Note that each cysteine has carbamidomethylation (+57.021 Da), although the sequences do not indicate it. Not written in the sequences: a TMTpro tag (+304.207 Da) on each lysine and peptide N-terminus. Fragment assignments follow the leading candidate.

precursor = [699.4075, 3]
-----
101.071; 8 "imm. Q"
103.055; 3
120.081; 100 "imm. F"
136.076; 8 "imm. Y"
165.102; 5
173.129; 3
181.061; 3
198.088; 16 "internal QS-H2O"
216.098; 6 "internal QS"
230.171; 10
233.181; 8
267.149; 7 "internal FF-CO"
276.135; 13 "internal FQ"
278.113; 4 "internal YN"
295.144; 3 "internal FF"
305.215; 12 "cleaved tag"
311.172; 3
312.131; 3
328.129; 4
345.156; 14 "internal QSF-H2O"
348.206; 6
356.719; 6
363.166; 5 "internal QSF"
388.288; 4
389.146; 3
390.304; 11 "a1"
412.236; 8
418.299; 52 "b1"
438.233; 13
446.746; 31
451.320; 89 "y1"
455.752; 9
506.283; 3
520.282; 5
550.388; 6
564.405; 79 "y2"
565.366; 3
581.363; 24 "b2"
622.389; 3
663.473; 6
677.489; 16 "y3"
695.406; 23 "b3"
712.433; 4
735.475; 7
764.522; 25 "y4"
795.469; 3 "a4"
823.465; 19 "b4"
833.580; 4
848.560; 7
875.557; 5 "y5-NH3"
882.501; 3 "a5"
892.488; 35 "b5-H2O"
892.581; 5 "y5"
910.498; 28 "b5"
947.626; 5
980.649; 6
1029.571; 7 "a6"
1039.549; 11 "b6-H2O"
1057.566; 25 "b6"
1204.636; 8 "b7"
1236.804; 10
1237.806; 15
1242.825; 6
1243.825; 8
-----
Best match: IYNQSFFQSLLK [very high]
Mods: only the fixed ones; Molecular formula: C87[13C]14H156N18[15N]4O25; Calculated mass: 2095.1963 Da; Share of listed intensity explained: 75%; Source protein: [F-actin]-monooxygenase MICAL1 (MICAL1, Q8TDZ2); Location: 264-275; Precursor neutral mass: 2095.201 Da
Probable second peptide in the scan: LFGLLVK, 2+, precursor 699.47. Ions: y2 550.388, b2 565.366, b3 622.389, y3 663.473, b4 735.475, y5 833.580, b5 848.560, b6 947.626, y6 980.649

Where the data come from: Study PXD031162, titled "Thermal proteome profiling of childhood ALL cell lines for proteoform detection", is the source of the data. Material from Homo sapiens was analysed. Thermal proteome profiling of 20 childhood B cell precursor acute lymphoblastic leukemia cell lines was used to detect functional proteoform groups from peptide melting curves and to link proteoform thermal stability to drug sensitivity. Each TMTpro 16-plex set combines eight heating temperatures (41–63 °C) of two cell lines and was deeply fractionated by HiRIEF before LC-MS/MS. Sample details: material: cells; health: childhood B cell precursor acute lymphoblastic leukemia; extract: soluble protein after heat treatment; fraction: 56. Proteolysis: trypsin. Fragment spectra were generated by HCD and measured on Q Exactive HF.